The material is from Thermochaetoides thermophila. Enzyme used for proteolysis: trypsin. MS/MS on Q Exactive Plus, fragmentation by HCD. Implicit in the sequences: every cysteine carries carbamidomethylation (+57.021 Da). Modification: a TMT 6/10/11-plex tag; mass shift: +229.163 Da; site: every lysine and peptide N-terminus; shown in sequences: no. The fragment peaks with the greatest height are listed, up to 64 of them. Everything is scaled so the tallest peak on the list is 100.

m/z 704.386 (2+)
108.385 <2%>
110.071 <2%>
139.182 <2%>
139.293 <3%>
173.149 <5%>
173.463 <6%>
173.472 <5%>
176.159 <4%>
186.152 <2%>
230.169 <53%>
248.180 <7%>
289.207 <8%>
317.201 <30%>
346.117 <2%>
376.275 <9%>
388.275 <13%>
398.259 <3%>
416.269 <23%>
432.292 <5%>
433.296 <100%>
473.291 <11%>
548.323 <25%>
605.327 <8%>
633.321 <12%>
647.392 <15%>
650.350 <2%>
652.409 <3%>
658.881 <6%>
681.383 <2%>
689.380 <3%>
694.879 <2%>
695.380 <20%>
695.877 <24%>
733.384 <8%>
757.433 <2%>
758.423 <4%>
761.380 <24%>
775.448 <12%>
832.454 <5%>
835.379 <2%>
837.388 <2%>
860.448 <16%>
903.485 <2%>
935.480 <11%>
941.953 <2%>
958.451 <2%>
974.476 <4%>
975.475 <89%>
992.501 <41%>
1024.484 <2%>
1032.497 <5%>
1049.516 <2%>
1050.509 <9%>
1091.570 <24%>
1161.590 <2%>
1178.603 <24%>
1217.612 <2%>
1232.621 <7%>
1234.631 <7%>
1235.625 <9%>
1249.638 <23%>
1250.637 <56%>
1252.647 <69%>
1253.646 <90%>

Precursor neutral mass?
Taking the proton mass 1.00728 off the m/z and then multiplying by 2 gives 1406.757 Da.

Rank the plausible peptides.
SVGCQVDGK - 0.99

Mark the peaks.
y1 +K = 376.28 | y2 +G = 433.30 | y3 +D = 548.32 | y4 +V = 647.39 | y5 +Q = 775.45 | y6 +C = 935.48 | y7 +G = 992.50 | y8 +V = 1091.57 | b1 +S = 317.20 | b2 +V = 416.27 | b3 +G = 473.29 | b4 +C = 633.32 | b5 +Q = 761.38 | b6 +V = 860.45 | b7 +D = 975.48 | b8 +G = 1032.50 | y5-H2O = 757.43 | y5-NH3 = 758.42 | b2-H2O = 398.26 | b7-NH3 = 958.45 | a1 = 289.21 | a2 = 388.28 | a4 = 605.33 | a5 = 733.38 | a6 = 832.45 | prec-H2O++ = 695.38 | prec-NH3++ = 695.88 | internal GCQ = 346.12 | tag ion = 230.17